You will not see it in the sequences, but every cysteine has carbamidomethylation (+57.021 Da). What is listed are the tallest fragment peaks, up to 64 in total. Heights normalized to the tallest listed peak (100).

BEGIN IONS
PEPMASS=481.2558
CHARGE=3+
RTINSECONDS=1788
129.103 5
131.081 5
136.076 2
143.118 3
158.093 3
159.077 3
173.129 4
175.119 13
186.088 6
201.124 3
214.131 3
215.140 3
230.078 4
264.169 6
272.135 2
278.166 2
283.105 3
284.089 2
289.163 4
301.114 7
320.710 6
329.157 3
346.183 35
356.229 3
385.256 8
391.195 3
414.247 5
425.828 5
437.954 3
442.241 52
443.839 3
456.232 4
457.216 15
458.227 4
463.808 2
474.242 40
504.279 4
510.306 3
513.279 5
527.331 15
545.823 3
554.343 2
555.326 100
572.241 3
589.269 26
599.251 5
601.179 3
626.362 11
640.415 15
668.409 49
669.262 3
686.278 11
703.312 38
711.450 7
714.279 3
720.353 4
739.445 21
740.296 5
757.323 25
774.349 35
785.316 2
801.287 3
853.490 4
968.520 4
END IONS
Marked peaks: 555.326 b5+; 442.241 b4+; 668.409 b6+; 474.242 y4+; 703.312 y6+; 346.183 y3+; 774.349 y7+; 589.269 y5+; 757.323 y7-NH3+; 739.445 b7+; 640.415 a6+; 457.216 y4-NH3+; 527.331 a5+; 175.119 y1+; 711.450 a7+; 301.114 internal AND; 186.088 internal AN; 414.247 a4+; 853.490 b8+; 230.078 internal ND; 456.232 y4-H2O+; 289.163 y2+; 968.520 b9+; 329.157 y3-NH3+; 158.093 y1-NH3+; 572.241 y5-NH3+; 214.131 b2+; 272.135 y2-NH3+; 278.166 b5++
Ranked matches:
- GRVEILANDQGNR (50%)
- GRVEIIANDQGNR (50%)
Precursor neutral mass: 1440.746 Da

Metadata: The material is from Homo sapiens. MS/MS fragmentation: HCD.